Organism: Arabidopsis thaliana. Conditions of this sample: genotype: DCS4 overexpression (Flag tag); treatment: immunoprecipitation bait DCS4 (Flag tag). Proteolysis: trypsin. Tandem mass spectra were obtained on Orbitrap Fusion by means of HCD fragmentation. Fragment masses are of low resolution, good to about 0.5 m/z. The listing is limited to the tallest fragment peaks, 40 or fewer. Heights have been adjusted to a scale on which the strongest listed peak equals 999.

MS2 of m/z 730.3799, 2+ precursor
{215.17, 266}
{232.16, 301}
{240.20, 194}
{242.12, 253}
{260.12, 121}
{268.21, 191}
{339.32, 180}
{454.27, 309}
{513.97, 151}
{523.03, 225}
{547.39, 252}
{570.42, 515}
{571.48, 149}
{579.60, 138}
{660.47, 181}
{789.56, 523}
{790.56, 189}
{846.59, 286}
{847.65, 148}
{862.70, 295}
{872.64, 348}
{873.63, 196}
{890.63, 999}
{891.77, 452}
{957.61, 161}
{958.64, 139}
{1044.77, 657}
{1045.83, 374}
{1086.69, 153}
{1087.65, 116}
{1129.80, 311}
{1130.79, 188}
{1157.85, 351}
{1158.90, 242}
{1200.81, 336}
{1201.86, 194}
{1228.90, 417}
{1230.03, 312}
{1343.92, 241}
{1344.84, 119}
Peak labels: y2 at 232.16; y6 at 570.42; b4 at 547.39; b5 at 660.47; b6 at 789.56; b7 at 890.63; b9 at 1044.77; b9++ at 523.03; b10 at 1157.85; b10++ at 579.60; b11 at 1228.90; y2-NH3 at 215.17; b7-H2O at 872.64; a7 at 862.70; y6 13C at 571.48; b6 13C at 790.56; b7 13C at 891.77; b9 13C at 1045.83; b10 13C at 1158.90; b11 13C at 1230.03
Interpretation: FRQDIETPGLANV - very high
Elemental formula: C64H102N18O21
Calculated monoisotopic mass: 1458.7467 Da
Precursor mass error: -1.0 ppm
Matched intensity: 64%
Bond coverage: 7 of 12
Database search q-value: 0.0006
Measured neutral mass: 1458.745 Da
Cleavage: one end was not made by the enzyme